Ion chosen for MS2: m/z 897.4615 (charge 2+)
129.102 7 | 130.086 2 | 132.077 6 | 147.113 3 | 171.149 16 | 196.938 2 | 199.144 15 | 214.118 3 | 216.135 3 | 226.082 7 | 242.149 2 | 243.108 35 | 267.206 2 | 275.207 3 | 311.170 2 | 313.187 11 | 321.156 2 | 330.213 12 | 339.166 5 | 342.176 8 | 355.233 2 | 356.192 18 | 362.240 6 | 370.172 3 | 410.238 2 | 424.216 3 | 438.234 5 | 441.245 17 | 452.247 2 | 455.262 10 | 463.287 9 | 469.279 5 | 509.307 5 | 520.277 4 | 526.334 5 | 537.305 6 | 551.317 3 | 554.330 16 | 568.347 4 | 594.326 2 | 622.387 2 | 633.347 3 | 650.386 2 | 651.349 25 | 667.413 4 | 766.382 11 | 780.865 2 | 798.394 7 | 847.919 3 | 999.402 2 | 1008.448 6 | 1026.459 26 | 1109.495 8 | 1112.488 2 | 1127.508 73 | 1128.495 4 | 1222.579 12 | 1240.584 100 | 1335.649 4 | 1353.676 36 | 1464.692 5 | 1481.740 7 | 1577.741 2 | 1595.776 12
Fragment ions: 147.113: y1 +K | 275.207: y2 +K | 362.240: y3 +S | 463.287: y4 +T | 594.326: y5 +M | 651.349: y6 +G | 766.382: y7 +D | 1026.459: y9 +EM | 1127.508: y10 +T | 1240.584: y11 +L | 1353.676: y12 +L | 1481.740: y13 +Q | 1595.776: y14 +N | 798.394: y14++ | 847.919: y15++ +V | 199.144: b2 +VV | 313.187: b3 +N | 441.245: b4 +Q | 554.330: b5 +L | 667.413: b6 +L | 129.102: y1-H2O | 130.086: y1-NH3 | 1008.448: y9-H2O | 1109.495: y10-H2O | 1222.579: y11-H2O | 424.216: b4-NH3 | 537.305: b5-NH3 | 650.386: b6-NH3 | 171.149: a2 | 526.334: a5 | 214.118: int VN | 216.135: int SK | 242.149: int QL | 243.108: int NQ | 342.176: int VNQ | 355.233: int QLL | 356.192: int NQL | 455.262: int VNQL | 469.279: int NQLL
Possible peptides:
#1 VVNQLLTEMDGMTSKK 0.99
Molecular formula: C75H132N20O26S2; Error: +1.2 ppm; Bonds covered: 14 of 15; Protein: CDC48 protein (SMACR_00109, A0A8S8ZNS3); Protein positions: 621-636; Precursor neutral mass: 1792.908 Da; Stretches of unproven order: E8-M9

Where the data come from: In terms of species, the sample is from Sordaria macrospora. Conditions of this sample: strain: R19027 (wild type); genotype: wild type; genome: PRJNA391581; material: mycelium; time: 7 days; medium: BMM liquid medium; method: trypsin digestion, pH 8. Proteolytic enzyme: trypsin.